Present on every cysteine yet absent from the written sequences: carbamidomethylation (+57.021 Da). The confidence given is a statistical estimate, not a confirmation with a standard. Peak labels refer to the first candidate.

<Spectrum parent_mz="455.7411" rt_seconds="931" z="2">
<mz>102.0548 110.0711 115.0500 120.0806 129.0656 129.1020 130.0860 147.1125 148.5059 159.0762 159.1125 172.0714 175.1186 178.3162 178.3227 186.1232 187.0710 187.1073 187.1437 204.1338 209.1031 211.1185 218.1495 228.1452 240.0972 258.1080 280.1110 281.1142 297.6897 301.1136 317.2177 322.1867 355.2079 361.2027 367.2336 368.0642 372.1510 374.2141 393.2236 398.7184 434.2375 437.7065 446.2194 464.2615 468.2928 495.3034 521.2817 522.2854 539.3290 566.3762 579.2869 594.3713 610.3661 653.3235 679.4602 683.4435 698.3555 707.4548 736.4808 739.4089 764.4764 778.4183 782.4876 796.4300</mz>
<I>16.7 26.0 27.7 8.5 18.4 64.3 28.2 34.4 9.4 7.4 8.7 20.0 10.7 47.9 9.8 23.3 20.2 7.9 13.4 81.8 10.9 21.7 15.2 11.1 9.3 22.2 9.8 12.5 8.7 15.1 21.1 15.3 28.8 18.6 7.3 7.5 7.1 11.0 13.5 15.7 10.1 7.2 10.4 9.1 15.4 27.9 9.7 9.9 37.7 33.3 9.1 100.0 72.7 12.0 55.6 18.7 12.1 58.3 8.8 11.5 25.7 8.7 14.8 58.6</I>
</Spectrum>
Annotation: 147.1125 y1 | 218.1495 y2 | 355.2079 y3 | 468.2928 y4 | 539.3290 y5 | 610.3661 y6 | 739.4089 y7 | 796.4300 y8 | 398.7184 y8++ | 115.0500 b1 | 172.0714 b2 | 301.1136 b3 | 372.1510 b4 | 129.1020 y1-H2O | 130.0860 y1-NH3 | 361.2027 y7-H2O++ | 778.4183 y8-H2O | 240.0972 int(GEA-H2O) | 258.1080 int(GEA) | 322.1867 int(ALH) | 393.2236 int(AALH) | 102.0548 imm. E | 110.0711 imm. H
Likeliest peptide: (carb)-AGEAALHAK
Reliability: 85%
Alternative assignments: other (confidence 15%)
Mods: carbamylation on the N-terminus | Molecular formula: C38H63N13O13 | Precursor mass error: +0.9 ppm | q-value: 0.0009 | Neutral mass: 909.468 Da

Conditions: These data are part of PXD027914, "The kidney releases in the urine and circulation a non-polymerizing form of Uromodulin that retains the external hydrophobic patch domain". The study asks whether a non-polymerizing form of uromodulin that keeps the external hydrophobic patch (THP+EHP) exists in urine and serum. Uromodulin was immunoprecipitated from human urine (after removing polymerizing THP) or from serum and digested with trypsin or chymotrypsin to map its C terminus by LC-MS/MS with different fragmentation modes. Conditions of this sample: organism: Homo sapiens; method: Orbitrap Fusion Lumos, trypsin digest, EThcD. The proteins were cleaved with trypsin. MS2 fragmentation method: HCD.